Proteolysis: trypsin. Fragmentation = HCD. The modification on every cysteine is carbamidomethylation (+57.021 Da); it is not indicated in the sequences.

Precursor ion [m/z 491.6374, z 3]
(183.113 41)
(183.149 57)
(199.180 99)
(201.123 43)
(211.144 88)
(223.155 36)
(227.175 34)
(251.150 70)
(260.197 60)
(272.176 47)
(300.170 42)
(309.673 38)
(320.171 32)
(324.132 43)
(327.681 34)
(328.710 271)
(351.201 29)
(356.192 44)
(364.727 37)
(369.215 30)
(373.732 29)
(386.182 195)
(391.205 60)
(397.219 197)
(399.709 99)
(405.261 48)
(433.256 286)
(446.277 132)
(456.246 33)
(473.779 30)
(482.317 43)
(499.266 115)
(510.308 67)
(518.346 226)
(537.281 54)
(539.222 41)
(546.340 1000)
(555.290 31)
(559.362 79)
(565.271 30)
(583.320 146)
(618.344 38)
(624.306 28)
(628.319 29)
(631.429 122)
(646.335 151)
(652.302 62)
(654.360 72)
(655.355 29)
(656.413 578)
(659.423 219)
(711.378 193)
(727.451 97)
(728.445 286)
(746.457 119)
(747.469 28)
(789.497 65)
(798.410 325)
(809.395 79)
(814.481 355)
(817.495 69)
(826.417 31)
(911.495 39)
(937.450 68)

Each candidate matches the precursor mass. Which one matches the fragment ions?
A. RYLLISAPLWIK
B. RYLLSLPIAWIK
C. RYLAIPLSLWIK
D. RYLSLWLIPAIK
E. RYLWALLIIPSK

A

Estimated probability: 0.99
Fragment ions:
mz,ion
546.34,b4
656.41,y5
814.48,y7
433.26,b3
728.45,b6-H2O
328.71,y5++
518.35,a4
659.42,b5
446.28,y3
631.43,a5
746.46,b6
199.18,LL-CO internal
727.45,y6
211.14,PL internal
559.36,y4
817.50,b7
510.31,PLWI internal
789.50,a7
260.20,y2
183.15,PL-CO internal
405.26,a3
272.18,LW-CO internal
201.12,IS internal
300.17,LW internal
183.11,IS-H2O internal
364.73,b6-H2O++
227.18,LL internal
320.17,b2
369.22,ISAP internal
373.73,b6++